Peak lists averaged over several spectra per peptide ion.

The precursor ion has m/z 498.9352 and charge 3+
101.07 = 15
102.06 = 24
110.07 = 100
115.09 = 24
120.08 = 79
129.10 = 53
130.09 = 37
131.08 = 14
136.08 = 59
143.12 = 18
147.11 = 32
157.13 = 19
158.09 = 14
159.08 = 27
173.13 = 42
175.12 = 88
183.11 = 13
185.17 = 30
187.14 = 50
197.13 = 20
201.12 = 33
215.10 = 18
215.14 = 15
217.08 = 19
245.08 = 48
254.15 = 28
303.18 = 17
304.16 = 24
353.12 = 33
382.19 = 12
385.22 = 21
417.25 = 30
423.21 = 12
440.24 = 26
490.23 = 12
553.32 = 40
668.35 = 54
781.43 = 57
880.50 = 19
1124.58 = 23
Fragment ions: 175.12 y1 | 303.18 y2 | 440.24 y3 | 553.32 y4 | 668.35 y5 | 781.43 y6 | 880.50 y7 | 1124.58 y9 | 159.08 b2 | 158.09 y1-NH3 | 423.21 y3-NH3 | 254.15 b3-H2O | 131.08 a2 | 101.07 imm. Q | 102.06 imm. E | 110.07 imm. H
Peptide: ASLVDEVLDIHQR
Estimated confidence: high, 99%
Modified residues: none
Chemical formula: C64H107N19O22
Share of listed intensity explained: 43%
Bonds covered: 9 of 12
Protein: Cysteine synthase B (cysM, P16703)
Location: 223-235
Residues the ladder does not order: A1-S2, L3-V4, D5-E6

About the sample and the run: The biological material was derived from Escherichia coli. Fragmentation by HCD.